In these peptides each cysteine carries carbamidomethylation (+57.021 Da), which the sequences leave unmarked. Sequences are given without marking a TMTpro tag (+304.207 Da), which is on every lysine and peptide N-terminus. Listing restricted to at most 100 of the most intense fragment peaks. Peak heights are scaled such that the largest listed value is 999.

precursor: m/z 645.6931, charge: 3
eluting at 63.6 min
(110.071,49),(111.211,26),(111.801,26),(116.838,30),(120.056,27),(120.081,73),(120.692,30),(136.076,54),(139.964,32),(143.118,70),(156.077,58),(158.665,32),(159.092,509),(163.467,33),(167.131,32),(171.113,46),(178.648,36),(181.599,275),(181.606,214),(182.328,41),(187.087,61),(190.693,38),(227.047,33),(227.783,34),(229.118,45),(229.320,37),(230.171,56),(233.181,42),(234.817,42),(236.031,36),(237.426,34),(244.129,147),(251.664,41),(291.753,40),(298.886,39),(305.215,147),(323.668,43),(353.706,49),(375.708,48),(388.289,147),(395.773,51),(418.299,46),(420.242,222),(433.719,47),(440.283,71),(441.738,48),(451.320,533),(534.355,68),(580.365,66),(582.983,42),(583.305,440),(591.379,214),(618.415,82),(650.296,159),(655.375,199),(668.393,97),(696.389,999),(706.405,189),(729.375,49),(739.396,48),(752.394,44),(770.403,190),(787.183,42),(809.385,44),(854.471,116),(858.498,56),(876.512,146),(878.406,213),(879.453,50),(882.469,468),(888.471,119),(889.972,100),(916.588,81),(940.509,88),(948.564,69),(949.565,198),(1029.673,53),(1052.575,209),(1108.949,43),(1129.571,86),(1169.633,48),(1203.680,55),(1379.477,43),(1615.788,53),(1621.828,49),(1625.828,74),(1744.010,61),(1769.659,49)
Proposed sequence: DYLWLGLDGM[+15.9949]K
Confidence in the match: 0.99
PTMs: oxidation on M10; Elemental formula: C77[13C]14H141N15[15N]4O24S; Calculated mass: 1934.0469 Da; Precursor mass error: +5.5 ppm; Cleavages seen: 9 of 10; Source protein: Lanosterol synthase (Lss, Q8BLN5); Organism: Mus musculus; Precursor neutral mass: 1934.057 Da; Residues whose order the peaks leave open: G9-M10
Peak assignments:
451.320 y1
655.375 y3
770.403 y4
940.509 y6
420.242 b1
583.305 b2
696.389 b3
882.469 b4
1052.575 b6
534.355 y2-CH4SO
591.379 y3-CH4SO
706.405 y4-CH4SO
752.394 y4-H2O
876.512 y6-CH4SO
668.393 a3
854.471 a4
143.118 int LG-CO
171.113 int LG
229.118 int LD
136.076 imm. Y
159.092 imm. W
305.215 whole tag

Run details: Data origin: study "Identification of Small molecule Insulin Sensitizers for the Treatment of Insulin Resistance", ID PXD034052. Sample from Mus musculus. Experimental condition: multiplex: pooled TMTpro-16plex channels of mixed experimental conditions. Proteins were proteolysed with trypsin. Data were collected with HCD fragmentation on Orbitrap Eclipse.